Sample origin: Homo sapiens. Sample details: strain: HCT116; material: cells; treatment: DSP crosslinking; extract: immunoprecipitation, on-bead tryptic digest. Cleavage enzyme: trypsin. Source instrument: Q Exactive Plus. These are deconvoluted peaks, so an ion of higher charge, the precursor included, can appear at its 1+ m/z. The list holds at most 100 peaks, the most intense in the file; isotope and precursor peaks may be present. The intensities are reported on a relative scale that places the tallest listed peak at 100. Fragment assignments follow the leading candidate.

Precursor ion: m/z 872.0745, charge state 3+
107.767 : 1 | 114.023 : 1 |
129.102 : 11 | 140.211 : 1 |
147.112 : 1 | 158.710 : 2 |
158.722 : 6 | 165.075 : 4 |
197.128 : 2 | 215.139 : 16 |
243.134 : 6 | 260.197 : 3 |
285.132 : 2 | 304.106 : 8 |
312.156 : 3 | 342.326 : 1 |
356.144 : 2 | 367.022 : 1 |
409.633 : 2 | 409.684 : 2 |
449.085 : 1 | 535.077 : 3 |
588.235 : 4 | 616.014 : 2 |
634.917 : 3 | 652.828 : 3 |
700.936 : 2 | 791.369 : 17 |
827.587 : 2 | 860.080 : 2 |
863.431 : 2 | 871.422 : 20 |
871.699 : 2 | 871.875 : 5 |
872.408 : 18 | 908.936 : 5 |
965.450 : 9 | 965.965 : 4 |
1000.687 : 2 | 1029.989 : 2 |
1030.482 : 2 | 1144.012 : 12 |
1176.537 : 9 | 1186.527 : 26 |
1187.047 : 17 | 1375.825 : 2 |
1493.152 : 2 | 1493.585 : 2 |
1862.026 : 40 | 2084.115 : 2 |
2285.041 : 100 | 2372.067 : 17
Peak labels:
129.102 → y1-H2O
147.112 → y1
197.128 → int PV
215.139 → a2
243.134 → b2
260.197 → y2
312.156 → b3-H2O
356.144 → int PEE
652.828 → y11++
965.450 → y17++
1029.989 → y18++
1030.482 → y18++ isotope
1176.537 → y10
1186.527 → y21++
2285.041 → y20
2372.067 → y21
Interpretation: EISPEENGPEEVKPVDEMETDLK, probable, 90%
Theoretical neutral mass: 2613.2004 Da
Error: +0.5 ppm
Explained intensity: 51%
Bonds covered: 8 of 22
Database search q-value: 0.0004
From protein: Transcription factor TFIIIB component B'' homolog (BDP1, A6H8Y1)
Residues: 1152-1174
Order taken from the database: E1-I2, P4-E5, N7-V12, P14-D21